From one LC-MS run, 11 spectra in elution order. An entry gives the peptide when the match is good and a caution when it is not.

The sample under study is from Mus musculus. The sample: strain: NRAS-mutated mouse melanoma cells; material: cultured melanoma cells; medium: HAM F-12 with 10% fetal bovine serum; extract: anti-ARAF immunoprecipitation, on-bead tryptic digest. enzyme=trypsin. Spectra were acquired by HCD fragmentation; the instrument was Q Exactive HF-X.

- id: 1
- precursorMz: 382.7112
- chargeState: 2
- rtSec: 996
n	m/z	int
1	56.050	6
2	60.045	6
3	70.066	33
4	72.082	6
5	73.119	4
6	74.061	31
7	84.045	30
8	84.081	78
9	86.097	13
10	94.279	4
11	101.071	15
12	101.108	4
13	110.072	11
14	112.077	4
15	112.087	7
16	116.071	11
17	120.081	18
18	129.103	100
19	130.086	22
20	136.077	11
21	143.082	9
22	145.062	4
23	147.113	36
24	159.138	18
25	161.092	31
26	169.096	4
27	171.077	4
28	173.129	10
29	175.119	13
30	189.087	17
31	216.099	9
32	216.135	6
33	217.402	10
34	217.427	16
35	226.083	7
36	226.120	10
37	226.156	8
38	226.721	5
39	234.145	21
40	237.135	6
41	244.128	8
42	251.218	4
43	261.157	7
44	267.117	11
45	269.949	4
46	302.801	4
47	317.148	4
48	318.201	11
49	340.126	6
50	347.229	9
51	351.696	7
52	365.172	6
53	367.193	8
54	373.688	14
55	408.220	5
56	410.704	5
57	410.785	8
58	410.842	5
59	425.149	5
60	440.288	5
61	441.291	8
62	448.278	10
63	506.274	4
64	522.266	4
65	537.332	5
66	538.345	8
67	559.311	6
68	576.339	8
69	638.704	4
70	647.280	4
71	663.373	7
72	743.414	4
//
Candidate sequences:
  TSQTLSK | very strong, 99%
Mass error: +0.3 ppm; Neutral mass: 763.408 Da
Fragment assignments: imm S at 60.045, a_1 at 74.061, imm Q-NH3 at 84.045, imm K-NH3 at 84.081, imm L/I at 86.097, imm Q at 101.071, imm K at 101.108, y_1-H2O at 129.103, y_1-NH3 at 130.086, y_1 at 147.113, a_2 at 161.092, b_2-H2O at 171.077, b_2 at 189.087, y_2-H2O at 216.135, y_2 at 234.145, b_3 at 317.148, y_3 at 347.229, y_4 at 448.278, y_5-NH3 at 559.311, y_5 at 576.339, y_6 at 663.373

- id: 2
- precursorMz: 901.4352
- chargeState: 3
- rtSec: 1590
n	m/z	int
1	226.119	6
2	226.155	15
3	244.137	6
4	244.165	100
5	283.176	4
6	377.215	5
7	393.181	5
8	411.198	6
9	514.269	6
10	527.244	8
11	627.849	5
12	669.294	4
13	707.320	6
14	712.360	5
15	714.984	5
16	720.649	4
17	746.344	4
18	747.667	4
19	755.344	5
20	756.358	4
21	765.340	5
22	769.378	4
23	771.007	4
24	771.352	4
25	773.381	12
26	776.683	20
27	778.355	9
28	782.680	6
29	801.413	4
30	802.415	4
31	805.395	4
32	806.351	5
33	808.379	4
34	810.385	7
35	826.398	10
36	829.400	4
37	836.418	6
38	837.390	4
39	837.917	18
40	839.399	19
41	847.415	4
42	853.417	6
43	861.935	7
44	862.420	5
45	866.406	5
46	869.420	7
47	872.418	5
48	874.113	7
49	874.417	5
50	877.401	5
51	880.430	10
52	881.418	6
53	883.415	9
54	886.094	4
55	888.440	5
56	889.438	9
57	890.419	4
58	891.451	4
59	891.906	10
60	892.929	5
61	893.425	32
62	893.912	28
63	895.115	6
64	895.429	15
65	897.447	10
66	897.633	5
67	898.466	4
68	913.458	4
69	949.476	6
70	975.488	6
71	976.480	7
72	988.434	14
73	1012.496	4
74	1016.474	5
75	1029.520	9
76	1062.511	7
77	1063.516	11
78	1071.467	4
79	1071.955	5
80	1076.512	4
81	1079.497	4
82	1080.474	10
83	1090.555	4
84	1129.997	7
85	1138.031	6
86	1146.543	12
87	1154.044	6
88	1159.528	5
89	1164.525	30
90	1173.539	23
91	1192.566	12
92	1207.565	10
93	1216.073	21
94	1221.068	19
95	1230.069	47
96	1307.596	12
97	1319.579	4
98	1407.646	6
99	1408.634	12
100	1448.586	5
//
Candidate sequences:
  SVSHGSNHAQNAEEQRNEPSVSIPK | strong, 90%
Mass error: +1.2 ppm; Neutral mass: 2701.284 Da
Fragment assignments: y_2-H2O at 226.155, y_2 at 244.165, b_4-H2O at 393.181, b_4 at 411.198, y_11^2 at 627.849, b_7 at 669.294, a_8 at 778.355, b_8 at 806.351, y_22^3 at 810.385, y_23^3 at 839.399, y_24^3 at 872.418, b_9 at 877.401, precursor-H2O^3 at 895.429, y_16^2 at 913.458, b_18^2 at 988.434, b_20-H2O^2 at 1071.467, b_20-NH3^2 at 1071.955, b_20^2 at 1080.474, b_21^2 at 1129.997, y_21-NH3^2 at 1138.031, y_21^2 at 1146.543, b_22-H2O^2 at 1164.525, b_22^2 at 1173.539, b_23-H2O^2 at 1221.068, b_23^2 at 1230.069, b_13 at 1319.579, b_14 at 1448.586
Likely co-fragmented peptide: AGYTTDESSSSSLHTTR [z=2] - y_3 at 377.215, y_4 at 514.269, y_9 at 975.488, y_10 at 1062.511

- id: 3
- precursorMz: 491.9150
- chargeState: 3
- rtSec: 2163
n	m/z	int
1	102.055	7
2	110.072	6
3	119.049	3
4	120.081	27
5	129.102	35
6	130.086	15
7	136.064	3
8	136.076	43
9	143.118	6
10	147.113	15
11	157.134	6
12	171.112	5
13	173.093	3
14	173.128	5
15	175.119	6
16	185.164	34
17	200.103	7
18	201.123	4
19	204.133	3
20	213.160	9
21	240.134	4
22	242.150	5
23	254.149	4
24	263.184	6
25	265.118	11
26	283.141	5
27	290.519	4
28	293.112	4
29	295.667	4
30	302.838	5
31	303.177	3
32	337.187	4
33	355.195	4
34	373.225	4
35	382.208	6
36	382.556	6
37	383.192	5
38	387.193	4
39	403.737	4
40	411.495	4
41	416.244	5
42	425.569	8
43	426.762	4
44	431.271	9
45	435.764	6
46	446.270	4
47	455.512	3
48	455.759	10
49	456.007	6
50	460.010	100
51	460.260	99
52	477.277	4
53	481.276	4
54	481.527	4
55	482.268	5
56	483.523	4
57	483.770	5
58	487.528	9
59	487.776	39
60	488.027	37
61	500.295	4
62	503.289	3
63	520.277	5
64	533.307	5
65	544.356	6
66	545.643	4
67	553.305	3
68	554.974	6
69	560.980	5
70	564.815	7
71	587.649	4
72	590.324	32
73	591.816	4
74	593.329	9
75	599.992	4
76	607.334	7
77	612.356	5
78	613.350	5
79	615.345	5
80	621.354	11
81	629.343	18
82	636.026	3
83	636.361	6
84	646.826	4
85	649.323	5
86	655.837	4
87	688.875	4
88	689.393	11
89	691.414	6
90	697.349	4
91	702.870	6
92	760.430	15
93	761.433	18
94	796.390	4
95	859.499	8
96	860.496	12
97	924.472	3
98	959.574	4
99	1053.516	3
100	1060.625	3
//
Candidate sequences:
  YEKEKFEEMIK | strong, 90%
Mass error: +0.7 ppm; Neutral mass: 1472.723 Da
Fragment assignments: imm E at 102.055, imm F at 120.081, y_1-H2O at 129.102, y_1-NH3 at 130.086, imm Y at 136.076, y_1 at 147.113, a_2 at 265.118, b_2 at 293.112, y_3-H2O at 373.225, y_4 at 520.277, y_10-H2O^2 at 646.826, y_5 at 649.323, y_10^2 at 655.837, y_6 at 796.390, y_7 at 924.472, y_8 at 1053.516

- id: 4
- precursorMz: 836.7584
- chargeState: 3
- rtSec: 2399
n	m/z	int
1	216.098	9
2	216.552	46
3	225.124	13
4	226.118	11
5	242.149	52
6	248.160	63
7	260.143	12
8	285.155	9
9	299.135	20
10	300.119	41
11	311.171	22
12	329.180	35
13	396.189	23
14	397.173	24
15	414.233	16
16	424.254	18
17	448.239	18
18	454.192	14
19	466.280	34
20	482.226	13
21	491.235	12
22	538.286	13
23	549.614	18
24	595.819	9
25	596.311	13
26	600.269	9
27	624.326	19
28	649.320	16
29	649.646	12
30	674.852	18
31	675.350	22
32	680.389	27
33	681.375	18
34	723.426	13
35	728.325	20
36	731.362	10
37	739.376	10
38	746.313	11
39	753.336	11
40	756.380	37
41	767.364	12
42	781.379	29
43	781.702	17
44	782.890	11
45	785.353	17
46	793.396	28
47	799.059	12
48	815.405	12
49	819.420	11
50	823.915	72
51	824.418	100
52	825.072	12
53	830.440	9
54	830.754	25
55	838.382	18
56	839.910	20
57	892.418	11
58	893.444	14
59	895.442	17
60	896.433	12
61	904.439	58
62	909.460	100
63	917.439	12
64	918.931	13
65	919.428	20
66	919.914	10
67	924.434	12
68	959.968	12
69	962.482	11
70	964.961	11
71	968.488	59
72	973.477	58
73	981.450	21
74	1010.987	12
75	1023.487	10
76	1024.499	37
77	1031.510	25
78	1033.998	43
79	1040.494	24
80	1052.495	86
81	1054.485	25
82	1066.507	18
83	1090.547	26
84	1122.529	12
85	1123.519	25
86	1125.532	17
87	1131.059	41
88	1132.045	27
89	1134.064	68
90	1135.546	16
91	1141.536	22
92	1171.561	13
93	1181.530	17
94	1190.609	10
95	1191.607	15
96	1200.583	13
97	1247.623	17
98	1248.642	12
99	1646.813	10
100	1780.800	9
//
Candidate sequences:
  LQSLMKENSTATEIRQTEAETK | very strong, 99%
Mass error: -0.1 ppm; Neutral mass: 2507.253 Da
Fragment assignments: b_2-NH3 at 225.124, b_2 at 242.149, y_2 at 248.160, b_3-H2O at 311.171, b_3 at 329.180, b_4-H2O at 424.254, y_4 at 448.239, y_9^2 at 538.286, y_13^2 at 739.376, y_20^3 at 756.380, y_14^2 at 782.890, y_21^3 at 799.059, b_7 at 830.440, precursor-H2O^3 at 830.754, y_15^2 at 839.910, y_16-H2O^2 at 895.442, y_16^2 at 904.439, y_17-NH3^2 at 959.968, y_8 at 962.482, y_17^2 at 968.488, b_9 at 1031.510, y_18^2 at 1033.998, y_19^2 at 1090.547, b_20-NH3^2 at 1122.529, y_20-NH3^2 at 1125.532, b_20^2 at 1131.059, y_20^2 at 1134.064

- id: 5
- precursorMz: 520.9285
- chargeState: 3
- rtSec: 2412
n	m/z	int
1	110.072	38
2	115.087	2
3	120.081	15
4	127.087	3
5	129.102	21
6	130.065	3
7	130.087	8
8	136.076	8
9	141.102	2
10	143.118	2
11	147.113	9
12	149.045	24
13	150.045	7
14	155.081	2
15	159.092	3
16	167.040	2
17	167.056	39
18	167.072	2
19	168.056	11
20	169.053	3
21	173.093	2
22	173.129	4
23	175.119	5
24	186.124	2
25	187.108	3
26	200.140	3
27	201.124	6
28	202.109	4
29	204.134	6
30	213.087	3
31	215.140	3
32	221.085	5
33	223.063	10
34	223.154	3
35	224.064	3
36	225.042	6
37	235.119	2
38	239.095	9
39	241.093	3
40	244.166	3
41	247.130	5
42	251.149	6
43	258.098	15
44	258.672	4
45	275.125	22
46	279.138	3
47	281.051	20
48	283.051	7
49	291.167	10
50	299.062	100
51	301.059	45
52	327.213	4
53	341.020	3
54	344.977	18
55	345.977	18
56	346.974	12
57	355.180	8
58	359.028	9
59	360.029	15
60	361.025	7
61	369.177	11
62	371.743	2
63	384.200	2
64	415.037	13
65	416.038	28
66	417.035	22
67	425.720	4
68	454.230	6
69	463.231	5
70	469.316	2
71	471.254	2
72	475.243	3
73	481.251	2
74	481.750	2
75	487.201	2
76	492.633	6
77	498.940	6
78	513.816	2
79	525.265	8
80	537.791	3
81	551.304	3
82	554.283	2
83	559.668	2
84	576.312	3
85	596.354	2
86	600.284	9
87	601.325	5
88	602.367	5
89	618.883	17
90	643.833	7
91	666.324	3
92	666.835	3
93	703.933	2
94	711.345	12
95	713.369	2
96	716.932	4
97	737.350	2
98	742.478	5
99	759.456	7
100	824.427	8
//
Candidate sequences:
  HHPDLHLWAYSGK | very strong, 99%
Mass error: +0.2 ppm; Neutral mass: 1559.764 Da
Fragment assignments: imm H at 110.072, y_1-H2O at 129.102, y_1-NH3 at 130.087, imm Y at 136.076, y_1 at 147.113, imm W at 159.092, y_2-H2O at 186.124, y_2-NH3 at 187.108, y_2 at 204.134, a_2 at 247.130, b_2 at 275.125, y_3 at 291.167, b_6^2 at 369.177, b_7^2 at 425.720, y_4 at 454.230, int. HPDL at 463.231, y_12^3 at 475.243, y_8^2 at 481.251, y_8^2 M+1 at 481.750, b_4 at 487.201, y_5 at 525.265, y_9^2 at 537.791, b_9^2 at 554.283, int. PDLHL at 576.312, b_5 at 600.284, y_11^2 at 643.833, y_6 at 711.345, b_6 at 737.350, y_7 at 824.427

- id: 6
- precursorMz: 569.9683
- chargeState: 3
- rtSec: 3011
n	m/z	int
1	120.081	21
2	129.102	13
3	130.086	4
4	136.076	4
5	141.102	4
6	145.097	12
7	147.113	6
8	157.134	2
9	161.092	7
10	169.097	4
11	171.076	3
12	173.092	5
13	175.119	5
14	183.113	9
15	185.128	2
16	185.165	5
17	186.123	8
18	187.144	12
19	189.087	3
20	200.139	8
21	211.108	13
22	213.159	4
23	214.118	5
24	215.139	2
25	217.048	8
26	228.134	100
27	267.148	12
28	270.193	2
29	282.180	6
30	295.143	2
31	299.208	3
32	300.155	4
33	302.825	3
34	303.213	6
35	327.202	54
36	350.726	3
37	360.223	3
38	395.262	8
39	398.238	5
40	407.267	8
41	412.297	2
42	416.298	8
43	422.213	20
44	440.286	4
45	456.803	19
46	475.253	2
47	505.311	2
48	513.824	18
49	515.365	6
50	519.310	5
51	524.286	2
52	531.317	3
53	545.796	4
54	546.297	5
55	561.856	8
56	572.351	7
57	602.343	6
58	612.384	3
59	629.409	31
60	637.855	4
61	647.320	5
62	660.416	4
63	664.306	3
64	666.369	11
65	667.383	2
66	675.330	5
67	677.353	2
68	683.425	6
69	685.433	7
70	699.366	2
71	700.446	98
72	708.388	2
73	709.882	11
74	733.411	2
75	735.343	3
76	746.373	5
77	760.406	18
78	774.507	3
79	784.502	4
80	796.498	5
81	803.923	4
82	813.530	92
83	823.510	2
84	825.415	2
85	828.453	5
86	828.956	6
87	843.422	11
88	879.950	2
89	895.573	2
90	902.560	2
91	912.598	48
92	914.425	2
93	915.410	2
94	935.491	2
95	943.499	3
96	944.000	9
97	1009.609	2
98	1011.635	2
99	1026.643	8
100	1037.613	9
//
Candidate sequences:
  TSTSGAISELTESRLR | strong, 90%
Mass error: +1.9 ppm; Neutral mass: 1706.883 Da
Fragment assignments: a_2 at 161.092, b_2-H2O at 171.076, y_1 at 175.119, b_2 at 189.087, y_2-H2O at 270.193, y_9^2 at 545.796, y_9^2 M+1 at 546.297, y_10^2 at 602.343, y_11^2 at 637.855, y_12^2 at 666.369, y_13^2 at 709.882, y_14^2 at 760.406, y_15^2 at 803.923
Likely co-fragmented peptide: LNVLANVIRK [z=2] - y_1 at 147.113, b_2 at 228.134, y_2 at 303.213, b_3 at 327.202, y_3 at 416.298, b_4 at 440.286, y_4 at 515.365, y_5 at 629.409, y_6 at 700.446, y_7 at 813.530, y_8 at 912.598, y_9 at 1026.643

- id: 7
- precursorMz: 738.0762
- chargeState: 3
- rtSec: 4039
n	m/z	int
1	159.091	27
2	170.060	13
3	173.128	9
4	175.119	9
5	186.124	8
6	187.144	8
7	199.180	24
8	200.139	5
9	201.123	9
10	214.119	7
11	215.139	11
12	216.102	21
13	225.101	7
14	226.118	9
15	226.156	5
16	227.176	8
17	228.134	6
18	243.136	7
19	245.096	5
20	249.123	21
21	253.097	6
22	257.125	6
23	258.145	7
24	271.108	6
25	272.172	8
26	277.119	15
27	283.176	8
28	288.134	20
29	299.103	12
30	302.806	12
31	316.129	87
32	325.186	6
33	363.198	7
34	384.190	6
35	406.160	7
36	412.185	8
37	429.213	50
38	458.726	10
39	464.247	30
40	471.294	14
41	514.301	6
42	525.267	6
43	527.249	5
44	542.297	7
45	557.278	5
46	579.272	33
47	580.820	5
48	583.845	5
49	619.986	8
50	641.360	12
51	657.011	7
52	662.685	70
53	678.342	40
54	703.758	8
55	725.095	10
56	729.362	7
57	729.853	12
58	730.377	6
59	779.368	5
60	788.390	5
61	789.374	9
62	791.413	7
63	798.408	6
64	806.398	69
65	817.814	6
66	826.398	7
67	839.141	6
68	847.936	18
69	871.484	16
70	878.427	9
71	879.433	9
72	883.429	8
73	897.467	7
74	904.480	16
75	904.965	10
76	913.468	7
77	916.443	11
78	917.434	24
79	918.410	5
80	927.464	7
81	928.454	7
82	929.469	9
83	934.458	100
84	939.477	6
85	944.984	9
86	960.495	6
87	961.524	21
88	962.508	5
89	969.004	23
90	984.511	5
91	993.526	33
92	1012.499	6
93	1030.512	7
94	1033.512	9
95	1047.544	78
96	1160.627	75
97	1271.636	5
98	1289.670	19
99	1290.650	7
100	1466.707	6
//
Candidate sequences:
  LLPM(ox)NDQIRELQTIIRDK | weak, 60%
Neutral mass: 2211.207 Da
Fragment assignments: a_2 at 199.180, b_2 at 227.176, y_4-NH3 at 514.301, y_16^3 at 662.685, y_14^2 at 871.484, y_15^2 at 944.984, y_16-CH4SO^2 at 961.524, y_16-H2O^2 at 984.511, y_16^2 at 993.526

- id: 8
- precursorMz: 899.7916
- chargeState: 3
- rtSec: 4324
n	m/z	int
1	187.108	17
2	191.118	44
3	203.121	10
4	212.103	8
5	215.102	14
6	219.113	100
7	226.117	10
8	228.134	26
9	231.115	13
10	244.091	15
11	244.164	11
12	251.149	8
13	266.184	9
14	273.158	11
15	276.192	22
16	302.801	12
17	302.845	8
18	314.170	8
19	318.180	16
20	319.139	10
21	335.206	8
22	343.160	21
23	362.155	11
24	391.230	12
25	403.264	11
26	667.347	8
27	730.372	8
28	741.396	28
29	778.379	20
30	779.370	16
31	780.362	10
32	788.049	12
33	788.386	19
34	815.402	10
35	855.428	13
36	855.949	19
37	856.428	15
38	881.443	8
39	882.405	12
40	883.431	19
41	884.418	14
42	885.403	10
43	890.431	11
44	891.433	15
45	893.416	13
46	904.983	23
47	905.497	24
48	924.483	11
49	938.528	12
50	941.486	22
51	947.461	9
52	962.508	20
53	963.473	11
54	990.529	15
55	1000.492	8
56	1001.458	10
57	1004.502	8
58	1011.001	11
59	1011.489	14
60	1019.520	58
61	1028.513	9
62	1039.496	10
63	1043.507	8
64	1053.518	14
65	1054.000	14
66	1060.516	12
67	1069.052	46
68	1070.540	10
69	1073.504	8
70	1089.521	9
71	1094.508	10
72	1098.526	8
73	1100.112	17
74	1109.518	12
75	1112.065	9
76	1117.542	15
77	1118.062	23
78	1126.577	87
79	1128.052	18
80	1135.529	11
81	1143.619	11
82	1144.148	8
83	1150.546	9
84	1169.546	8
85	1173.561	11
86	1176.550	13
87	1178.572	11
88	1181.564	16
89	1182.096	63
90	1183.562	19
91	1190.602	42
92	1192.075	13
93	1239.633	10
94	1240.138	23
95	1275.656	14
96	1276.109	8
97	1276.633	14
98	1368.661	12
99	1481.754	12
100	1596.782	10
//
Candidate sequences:
  FAVQDVNDVLDLEWDRHLEQKK | very strong, 99%
Mass error: -1.1 ppm; Neutral mass: 2696.353 Da
Fragment assignments: a_2 at 191.118, b_2 at 219.113, b_3 at 318.180, int. VQD at 343.160, y_3 at 403.264, y_11^2 at 741.396, y_14^2 at 904.983, y_15^2 at 962.508, y_16-NH3^2 at 1011.001, y_16^2 at 1019.520, y_17^2 at 1069.052, y_18-H2O^2 at 1117.542, y_18-NH3^2 at 1118.062, y_18^2 at 1126.577, y_19-NH3^2 at 1182.096, y_19^2 at 1190.602, y_20^2 at 1240.138, y_21^2 at 1275.656, b_21^2 at 1276.109, y_12 at 1596.782

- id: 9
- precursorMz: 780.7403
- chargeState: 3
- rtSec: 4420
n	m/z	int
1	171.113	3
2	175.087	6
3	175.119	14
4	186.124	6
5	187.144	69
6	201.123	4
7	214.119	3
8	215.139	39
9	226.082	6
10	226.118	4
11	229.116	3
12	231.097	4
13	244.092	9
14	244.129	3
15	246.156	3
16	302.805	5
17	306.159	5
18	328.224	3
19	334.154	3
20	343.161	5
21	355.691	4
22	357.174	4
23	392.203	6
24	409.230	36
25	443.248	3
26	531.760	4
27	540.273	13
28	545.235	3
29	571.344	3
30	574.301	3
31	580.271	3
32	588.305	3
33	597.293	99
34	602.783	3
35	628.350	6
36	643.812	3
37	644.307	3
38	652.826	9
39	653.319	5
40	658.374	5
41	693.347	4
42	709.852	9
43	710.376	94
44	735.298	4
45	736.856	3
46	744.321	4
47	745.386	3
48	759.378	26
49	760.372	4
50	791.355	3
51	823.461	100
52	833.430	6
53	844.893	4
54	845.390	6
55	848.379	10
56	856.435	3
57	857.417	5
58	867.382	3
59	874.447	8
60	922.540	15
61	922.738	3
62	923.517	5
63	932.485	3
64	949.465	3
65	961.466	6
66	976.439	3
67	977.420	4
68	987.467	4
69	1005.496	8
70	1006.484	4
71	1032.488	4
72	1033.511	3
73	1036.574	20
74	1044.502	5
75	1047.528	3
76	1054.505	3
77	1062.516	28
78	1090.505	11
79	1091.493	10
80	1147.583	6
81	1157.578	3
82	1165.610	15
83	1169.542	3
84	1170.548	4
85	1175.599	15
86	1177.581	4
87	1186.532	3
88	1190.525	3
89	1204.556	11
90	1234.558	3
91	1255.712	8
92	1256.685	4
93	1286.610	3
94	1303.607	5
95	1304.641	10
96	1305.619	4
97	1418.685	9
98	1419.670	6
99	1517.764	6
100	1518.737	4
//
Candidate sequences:
  TIIDKSSEMGIENVILGMPHR | very strong, 99%
Mass error: +0.6 ppm; Neutral mass: 2339.199 Da
Fragment assignments: int. GI at 171.113, y_1 at 175.119, int. NV-CO at 186.124, a_2 at 187.144, int. ID-CO at 201.123, int. NV at 214.119, b_2 at 215.139, int. EN-H2O at 226.082, int. ID at 229.116, int. EN at 244.092, int. DK at 244.129, b_3 at 328.224, int. ENV at 343.161, y_6^2 at 355.691, y_3-NH3 at 392.203, y_3 at 409.230, b_4 at 443.248, b_10^2 at 531.760, y_4 at 540.273, b_5 at 571.344, y_10-H2O^2 at 574.301, y_5-NH3 at 580.271, b_11^2 at 588.305, y_5 at 597.293, b_12-H2O^2 at 643.812, b_12-NH3^2 at 644.307, b_12^2 at 652.826, b_6 at 658.374, y_6-NH3 at 693.347, b_13^2 at 709.852, y_6 at 710.376, b_14^2 at 759.378, y_7 at 823.461, b_8-H2O at 856.435, b_8-NH3 at 857.417, b_8 at 874.447, y_8 at 922.540, b_9-H2O at 987.467, b_9 at 1005.496, y_9 at 1036.574, b_10-H2O at 1044.502, b_10 at 1062.516, b_11-H2O at 1157.578, y_10 at 1165.610, b_11 at 1175.599, b_12 at 1304.641, b_13 at 1418.685, b_14 at 1517.764

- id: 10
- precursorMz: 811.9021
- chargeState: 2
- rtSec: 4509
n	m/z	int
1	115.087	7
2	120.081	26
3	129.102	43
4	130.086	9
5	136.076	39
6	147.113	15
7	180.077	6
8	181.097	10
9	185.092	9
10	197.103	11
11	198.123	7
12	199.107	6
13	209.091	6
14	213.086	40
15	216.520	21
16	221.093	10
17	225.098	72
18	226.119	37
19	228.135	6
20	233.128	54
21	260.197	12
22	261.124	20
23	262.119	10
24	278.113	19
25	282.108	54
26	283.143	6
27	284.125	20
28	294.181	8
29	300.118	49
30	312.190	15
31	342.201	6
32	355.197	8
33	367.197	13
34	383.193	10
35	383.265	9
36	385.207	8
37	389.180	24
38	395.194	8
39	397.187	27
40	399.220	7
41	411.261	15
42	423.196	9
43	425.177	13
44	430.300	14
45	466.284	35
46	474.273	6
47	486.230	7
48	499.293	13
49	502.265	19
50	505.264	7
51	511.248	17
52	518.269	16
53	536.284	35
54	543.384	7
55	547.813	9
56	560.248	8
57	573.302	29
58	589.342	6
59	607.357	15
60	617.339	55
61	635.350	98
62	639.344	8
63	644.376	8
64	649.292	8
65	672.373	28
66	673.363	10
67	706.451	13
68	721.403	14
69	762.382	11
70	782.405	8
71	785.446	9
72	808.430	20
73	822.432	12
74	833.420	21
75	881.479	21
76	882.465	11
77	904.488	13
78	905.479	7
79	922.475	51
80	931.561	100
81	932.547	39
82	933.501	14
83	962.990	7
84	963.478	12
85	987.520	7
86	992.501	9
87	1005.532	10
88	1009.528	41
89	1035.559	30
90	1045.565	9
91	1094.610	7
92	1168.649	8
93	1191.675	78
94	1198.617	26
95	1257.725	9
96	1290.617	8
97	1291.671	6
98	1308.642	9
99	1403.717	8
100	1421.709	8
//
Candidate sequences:
  YGGFYINSGTLQFR | strong, 90%
Mass error: +0.5 ppm; Neutral mass: 1621.790 Da
Fragment assignments: imm F at 120.081, imm Y at 136.076, b_2 at 221.093, b_3 at 278.113, a_4 at 397.187, b_4 at 425.177, y_6 at 721.403, y_7 at 808.430, y_8 at 922.475, y_9 at 1035.559, y_10 at 1198.617
Likely co-fragmented peptide: HSPTLVPTATKPDAVQPDSLPYPQYLAVIK [z=4] - y_1 at 147.113, b_2 at 225.098, y_2 at 260.197, b_4 at 423.196, y_4 at 430.300, b_5 at 536.284, y_5 at 543.384, b_6 at 635.350, y_6 at 706.451, b_9 at 904.488, y_8 at 931.561, b_10 at 1005.532, y_10 at 1191.675

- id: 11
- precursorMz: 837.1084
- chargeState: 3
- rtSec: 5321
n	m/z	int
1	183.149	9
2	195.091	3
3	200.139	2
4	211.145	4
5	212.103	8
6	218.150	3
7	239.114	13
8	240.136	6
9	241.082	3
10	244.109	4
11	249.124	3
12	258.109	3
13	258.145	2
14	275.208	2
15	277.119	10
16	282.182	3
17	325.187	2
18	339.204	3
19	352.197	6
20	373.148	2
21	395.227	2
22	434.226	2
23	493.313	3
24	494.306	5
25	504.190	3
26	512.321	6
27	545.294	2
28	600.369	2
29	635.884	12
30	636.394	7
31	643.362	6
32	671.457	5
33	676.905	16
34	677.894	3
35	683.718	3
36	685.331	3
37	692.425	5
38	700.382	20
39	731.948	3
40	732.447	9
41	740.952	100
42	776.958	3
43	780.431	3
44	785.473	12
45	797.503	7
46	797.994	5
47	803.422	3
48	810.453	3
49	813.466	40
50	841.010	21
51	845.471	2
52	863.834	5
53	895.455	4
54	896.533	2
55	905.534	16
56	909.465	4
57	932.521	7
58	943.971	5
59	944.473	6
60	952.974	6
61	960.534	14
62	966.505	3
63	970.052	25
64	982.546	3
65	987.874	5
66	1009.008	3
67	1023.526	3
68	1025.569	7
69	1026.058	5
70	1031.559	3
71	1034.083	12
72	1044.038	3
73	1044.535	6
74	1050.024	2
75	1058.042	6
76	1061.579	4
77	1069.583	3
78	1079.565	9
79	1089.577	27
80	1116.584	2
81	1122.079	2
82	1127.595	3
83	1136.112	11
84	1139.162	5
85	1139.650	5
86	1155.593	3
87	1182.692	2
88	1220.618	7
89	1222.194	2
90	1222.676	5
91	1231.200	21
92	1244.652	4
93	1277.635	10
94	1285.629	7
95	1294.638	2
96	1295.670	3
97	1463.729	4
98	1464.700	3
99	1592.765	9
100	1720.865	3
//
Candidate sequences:
  THLTELQRFLDTAFDLDAFKK | strong, 90%
Mass error: +0.8 ppm; Neutral mass: 2508.303 Da
Fragment assignments: b_2 at 239.114, y_2 at 275.208, b_3 at 352.197, y_4 at 493.313, y_20^3 at 803.422, y_8-NH3 at 966.505, b_17^2 at 1009.008, b_18^2 at 1044.535, y_18^2 at 1079.565, y_19-NH3^2 at 1127.595, y_19^2 at 1136.112, y_10 at 1155.593, b_10-NH3 at 1222.676